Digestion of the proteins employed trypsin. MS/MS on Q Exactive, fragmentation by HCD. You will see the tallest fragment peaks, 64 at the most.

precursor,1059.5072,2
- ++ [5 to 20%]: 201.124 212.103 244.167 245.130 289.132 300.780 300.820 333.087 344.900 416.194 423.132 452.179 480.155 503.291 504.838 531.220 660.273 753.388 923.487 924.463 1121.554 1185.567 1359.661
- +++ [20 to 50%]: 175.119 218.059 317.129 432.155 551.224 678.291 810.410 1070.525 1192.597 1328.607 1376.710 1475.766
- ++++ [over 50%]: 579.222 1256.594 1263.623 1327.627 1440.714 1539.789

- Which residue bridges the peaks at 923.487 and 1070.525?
  Taking the difference yields 147.038, in agreement with methionine (M) with oxidation, residue mass 147.035.

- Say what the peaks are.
  175.119 -> y1 +R, 503.291 -> y5, 753.388 -> y7 +SY, 810.410 -> y8 +G, 923.487 -> y9 +L, 1070.525 -> y10 +M[+15.9949], 1185.567 -> y11 +D, 1256.594 -> y12 +A, 1327.627 -> y13 +A, 1440.714 -> y14 +I, 1539.789 -> y15 +V, 423.132 -> b3 +FDC[+57.0215], 480.155 -> b4 +G, 579.222 -> b5 +V, 678.291 -> b6 +V, 1121.554 -> y11-CH4SO, 1192.597 -> y12-CH4SO, 1376.710 -> y14-CH4SO, 660.273 -> b6-H2O, 551.224 -> a5, 201.124 -> int SL, 218.059 -> int C[+57.0215]G, 317.129 -> int C[+57.0215]GV, 333.087 -> int DC[+57.0215]G, 416.194 -> int C[+57.0215]GVV, 432.155 -> int DC[+57.0215]GV

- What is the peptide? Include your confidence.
  FDC[+57.0215]GVVIAADM[+15.9949]LGSYGSLAR
Confidence: confident